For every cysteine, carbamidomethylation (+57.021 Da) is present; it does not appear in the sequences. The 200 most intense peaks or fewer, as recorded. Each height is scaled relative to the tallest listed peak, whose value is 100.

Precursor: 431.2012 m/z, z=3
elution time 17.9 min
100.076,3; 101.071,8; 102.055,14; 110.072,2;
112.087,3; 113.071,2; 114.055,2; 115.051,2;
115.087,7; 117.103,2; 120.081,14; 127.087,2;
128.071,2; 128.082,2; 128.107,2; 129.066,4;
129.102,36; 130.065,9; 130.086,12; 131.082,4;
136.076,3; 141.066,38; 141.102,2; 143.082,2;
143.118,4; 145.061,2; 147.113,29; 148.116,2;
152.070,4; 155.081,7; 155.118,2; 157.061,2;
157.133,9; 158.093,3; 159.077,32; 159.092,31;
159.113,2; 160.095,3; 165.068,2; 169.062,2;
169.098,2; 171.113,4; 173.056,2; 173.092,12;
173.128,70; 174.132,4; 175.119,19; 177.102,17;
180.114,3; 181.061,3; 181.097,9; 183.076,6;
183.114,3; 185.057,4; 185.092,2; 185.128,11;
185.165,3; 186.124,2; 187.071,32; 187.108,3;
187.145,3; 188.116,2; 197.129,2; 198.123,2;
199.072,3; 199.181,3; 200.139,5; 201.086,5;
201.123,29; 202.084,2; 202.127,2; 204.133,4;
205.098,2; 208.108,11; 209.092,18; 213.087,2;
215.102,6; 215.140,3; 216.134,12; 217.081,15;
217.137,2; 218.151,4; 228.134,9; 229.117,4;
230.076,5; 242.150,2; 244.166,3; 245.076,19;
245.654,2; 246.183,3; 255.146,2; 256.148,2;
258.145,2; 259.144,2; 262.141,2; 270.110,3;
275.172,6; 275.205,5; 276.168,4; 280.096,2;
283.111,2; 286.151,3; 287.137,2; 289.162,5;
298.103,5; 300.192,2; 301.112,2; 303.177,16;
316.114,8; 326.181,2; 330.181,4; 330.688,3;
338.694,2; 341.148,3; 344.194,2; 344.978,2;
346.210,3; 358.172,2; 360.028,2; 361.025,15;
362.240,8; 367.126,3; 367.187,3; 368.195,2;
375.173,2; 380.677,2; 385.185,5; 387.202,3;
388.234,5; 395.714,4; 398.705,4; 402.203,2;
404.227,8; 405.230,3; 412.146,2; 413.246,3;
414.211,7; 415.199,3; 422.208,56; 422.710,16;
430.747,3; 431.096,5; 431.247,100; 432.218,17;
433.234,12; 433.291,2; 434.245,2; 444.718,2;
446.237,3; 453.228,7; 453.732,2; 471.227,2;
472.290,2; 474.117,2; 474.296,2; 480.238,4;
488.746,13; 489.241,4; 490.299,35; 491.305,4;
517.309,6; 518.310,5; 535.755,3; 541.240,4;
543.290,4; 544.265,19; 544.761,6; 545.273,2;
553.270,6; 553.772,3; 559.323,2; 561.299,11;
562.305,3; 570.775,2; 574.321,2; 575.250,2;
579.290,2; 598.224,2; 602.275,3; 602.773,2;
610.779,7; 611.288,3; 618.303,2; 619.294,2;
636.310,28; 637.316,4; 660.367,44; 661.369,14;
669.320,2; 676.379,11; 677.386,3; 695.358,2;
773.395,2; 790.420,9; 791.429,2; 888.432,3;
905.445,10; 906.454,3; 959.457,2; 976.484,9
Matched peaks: 102.055 is immonium E; 129.102 is y1-H2O; 130.086 is y1-NH3; 147.113 is y1; 148.116 is y1 isotope; 159.077 is a2; 159.092 is immonium W; 160.095 is immonium W isotope; 169.062 is b2-H2O; 187.071 is b2; 245.654 is y5++; 275.205 is y2; 298.103 is b3-H2O; 301.112 is int ADN; 316.114 is b3; 330.181 is y6-NH3++; 338.694 is y6++; 344.194 is int GASK; 362.240 is y3; 387.202 is y7-NH3++; 395.714 is y7++; 444.718 is y8-NH3++; 453.228 is y8++; 453.732 is y8++ isotope; 472.290 is y5-H2O; 480.238 is y9-NH3++; 488.746 is y9++; 490.299 is y5; 491.305 is y5 isotope; 544.265 is y10-H2O++; 553.270 is y10++; 553.772 is y10++ isotope; 610.779 is y11++; 676.379 is y6; 677.386 is y6 isotope; 773.395 is y7-NH3; 790.420 is y7; 791.429 is y7 isotope; 905.445 is y8; 906.454 is y8 isotope; 959.457 is y9-NH3; 976.484 is y9
Top candidate: ADEADNWGASKK - confident
Modifications: none
Theoretical neutral mass: 1290.5840 Da
Precursor mass error: -1.8 ppm
Bond coverage: 10 of 11
Protein: Uncharacterized protein (AXG93_517s1380, A0A176VJN6)
Position in protein: 166-177
Protein's organism: Marchantia polymorpha

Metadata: Material from Marchantia polymorpha was analysed. Recorded for this sample: run type: fraction series; material: thallus with rhizoids; pooled conditions: Tak-1, Tak-2, Mpfer-1, Mpmri-1; extract: strong cation exchange fractionation; fraction: SCX fraction 5. Protease used: trypsin. These are HCD spectra acquired on Q Exactive Plus.